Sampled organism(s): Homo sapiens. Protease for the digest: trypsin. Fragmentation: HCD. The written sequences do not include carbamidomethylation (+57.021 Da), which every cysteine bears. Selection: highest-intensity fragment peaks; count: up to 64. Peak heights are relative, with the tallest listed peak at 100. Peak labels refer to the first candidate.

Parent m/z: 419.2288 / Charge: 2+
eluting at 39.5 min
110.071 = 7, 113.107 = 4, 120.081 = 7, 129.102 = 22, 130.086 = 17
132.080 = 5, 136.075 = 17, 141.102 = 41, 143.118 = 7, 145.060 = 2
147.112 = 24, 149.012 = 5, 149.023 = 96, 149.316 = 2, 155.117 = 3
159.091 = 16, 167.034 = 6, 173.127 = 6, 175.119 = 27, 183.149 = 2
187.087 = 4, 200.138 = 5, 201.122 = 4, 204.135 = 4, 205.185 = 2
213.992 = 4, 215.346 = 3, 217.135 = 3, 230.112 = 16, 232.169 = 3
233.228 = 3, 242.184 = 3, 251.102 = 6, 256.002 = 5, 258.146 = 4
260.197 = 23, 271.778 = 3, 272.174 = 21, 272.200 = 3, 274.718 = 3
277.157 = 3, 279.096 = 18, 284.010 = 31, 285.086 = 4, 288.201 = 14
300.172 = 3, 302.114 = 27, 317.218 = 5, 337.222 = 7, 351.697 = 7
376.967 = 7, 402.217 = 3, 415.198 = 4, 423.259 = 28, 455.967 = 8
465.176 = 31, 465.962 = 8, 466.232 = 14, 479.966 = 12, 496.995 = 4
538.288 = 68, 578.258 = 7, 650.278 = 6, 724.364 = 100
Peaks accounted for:
129.102: y1-H2O
130.086: y1-NH3
136.075: imm Y
147.112: y1
159.091: imm W
242.184: y2-H2O
260.197: y2
272.174: a2
300.172: b2
415.198: b3
423.259: y3
465.176: internal-WDY
538.288: y4
578.258: b4
724.364: y5
Match: IWDYLK (almost certain)
Theoretical neutral mass: 836.4432 Da; Matched intensity: 45%; Protein's organism: Homo sapiens; Precursor neutral mass: 836.443 Da; Order not fixed by the main ion series: none